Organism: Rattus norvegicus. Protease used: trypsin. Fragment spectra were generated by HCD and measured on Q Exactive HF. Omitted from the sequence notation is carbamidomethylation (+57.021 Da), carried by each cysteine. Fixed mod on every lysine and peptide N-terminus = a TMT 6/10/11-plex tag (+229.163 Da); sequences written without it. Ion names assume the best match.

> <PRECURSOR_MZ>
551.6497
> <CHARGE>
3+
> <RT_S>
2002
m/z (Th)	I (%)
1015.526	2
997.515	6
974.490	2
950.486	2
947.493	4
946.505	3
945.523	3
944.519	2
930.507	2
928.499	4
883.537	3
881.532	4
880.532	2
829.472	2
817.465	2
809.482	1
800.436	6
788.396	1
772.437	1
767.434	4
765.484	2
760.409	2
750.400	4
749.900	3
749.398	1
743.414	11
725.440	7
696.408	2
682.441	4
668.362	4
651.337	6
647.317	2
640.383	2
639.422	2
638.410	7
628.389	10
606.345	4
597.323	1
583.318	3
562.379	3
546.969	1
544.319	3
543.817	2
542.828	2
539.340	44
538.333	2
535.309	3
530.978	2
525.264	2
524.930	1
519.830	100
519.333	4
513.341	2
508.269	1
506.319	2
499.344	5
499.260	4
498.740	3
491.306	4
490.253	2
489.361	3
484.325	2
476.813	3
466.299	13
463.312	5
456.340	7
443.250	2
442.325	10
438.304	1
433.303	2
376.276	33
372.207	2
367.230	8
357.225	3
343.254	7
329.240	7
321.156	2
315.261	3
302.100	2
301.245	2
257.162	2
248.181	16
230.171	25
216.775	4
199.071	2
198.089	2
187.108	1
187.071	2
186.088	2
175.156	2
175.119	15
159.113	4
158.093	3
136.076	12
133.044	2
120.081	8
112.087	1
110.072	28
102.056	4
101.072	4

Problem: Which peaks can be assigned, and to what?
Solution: y1 +K = 376.276, y2 +Y = 539.340, y3 +V = 638.410, y4 +S = 725.440, b1 +V = 329.240, b2 +I = 442.325, b3 +G = 499.344, b4 +E = 628.389, b5 +D = 743.414, b6 +G = 800.436, b7 +Q = 928.499, b8 +S = 1015.526, b8-H2O = 997.515, a1 = 301.245, a6 = 772.437, int GED = 302.100, imm(Q) = 101.072, imm(E) = 102.056, imm(Y) = 136.076, whole tag = 230.171

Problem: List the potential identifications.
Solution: VIGEDGQSVYK
Conf.: 99%
Other contenders: -

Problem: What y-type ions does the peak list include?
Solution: y1, y2, y3 and y4.

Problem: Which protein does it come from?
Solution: Serine/threonine-protein kinase TBK1 (Tbk1, D4A7D3), residues 144 to 154.